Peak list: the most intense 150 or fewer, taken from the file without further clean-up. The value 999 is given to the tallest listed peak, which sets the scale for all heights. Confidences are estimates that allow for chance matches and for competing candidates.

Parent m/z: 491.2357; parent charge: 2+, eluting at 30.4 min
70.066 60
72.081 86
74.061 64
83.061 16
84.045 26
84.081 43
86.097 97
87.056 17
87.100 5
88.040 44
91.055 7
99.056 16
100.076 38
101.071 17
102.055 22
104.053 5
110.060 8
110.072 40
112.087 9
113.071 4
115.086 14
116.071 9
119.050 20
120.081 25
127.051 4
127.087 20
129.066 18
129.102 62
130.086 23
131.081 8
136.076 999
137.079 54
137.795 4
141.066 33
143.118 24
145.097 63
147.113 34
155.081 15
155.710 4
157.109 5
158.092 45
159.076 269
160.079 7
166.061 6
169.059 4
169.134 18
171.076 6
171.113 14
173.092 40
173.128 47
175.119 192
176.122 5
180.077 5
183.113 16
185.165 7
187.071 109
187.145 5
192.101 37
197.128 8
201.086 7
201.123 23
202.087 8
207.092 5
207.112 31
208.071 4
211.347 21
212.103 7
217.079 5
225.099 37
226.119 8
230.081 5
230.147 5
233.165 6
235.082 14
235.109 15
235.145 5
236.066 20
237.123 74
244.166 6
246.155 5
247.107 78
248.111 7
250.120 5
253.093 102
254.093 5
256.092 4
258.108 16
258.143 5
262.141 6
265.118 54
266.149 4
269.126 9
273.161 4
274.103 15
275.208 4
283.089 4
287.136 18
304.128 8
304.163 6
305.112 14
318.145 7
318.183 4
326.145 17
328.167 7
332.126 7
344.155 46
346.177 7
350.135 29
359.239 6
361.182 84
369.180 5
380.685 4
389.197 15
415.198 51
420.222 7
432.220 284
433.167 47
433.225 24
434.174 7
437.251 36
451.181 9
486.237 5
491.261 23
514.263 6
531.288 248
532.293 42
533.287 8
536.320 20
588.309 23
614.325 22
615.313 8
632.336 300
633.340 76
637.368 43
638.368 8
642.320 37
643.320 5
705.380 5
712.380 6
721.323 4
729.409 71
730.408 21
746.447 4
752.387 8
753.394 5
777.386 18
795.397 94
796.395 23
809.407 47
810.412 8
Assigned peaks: y1 +R at 175.119, y2 +E at 304.163, y3 +G at 361.182, y4 +A at 432.220, y5 +V at 531.288, y5++ at 266.149, y6 +T at 632.336, y7 +Y at 795.397, b2 +DA at 187.071, b3 +Y at 350.135, b4 +T at 451.181, y1-H2O at 157.109, y1-NH3 at 158.092, y2-NH3 at 287.136, y3-NH3 at 344.155, y4-NH3 at 415.198, y5-NH3 at 514.263, y6-H2O at 614.325, y6-NH3 at 615.313, y7-H2O at 777.386, y7-H2O++ at 389.197, b2-H2O at 169.059, b3-H2O at 332.126, b4-H2O at 433.167, a1 at 88.040, a2 at 159.076, int. AG-CO at 101.071, int. AG at 129.066, int. VA-CO at 143.118, int. VA at 171.113, int. TV-CO at 173.128, int. TV-H2O at 183.113, int. TV at 201.123, int. AY-CO at 207.112, int. AY at 235.109, int. YT-CO at 237.123, int. YT-H2O at 247.107, int. AGE at 258.108, int. YT at 265.118, imm. V at 72.081, imm. T at 74.061, imm. E-H2O at 84.045, imm. E at 102.055, imm. R-NH3 at 112.087, imm. Y at 136.076, imm. Y iso1 at 137.079, a2 iso1 at 160.079, y1 iso1 at 176.122, int. YT-H2O iso1 at 248.111, y4 iso1 at 433.225, b4-H2O iso1 at 434.174, y5 iso1 at 532.293, y6 iso1 at 633.340, y7 iso1 at 796.395
Interpretation: DAYTVAGER
ID confidence: 0.99
Chemical formula: C41H64N12O16
Share of listed intensity explained: 70%
Bonds covered: 7 of 8
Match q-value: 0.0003
Order taken from the database: D1-A2

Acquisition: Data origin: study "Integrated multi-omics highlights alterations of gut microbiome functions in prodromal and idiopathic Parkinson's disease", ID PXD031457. Sample details: organism: human gut metagenome; material: feces. The protease here was trypsin. The instrument used was Q Exactive HF.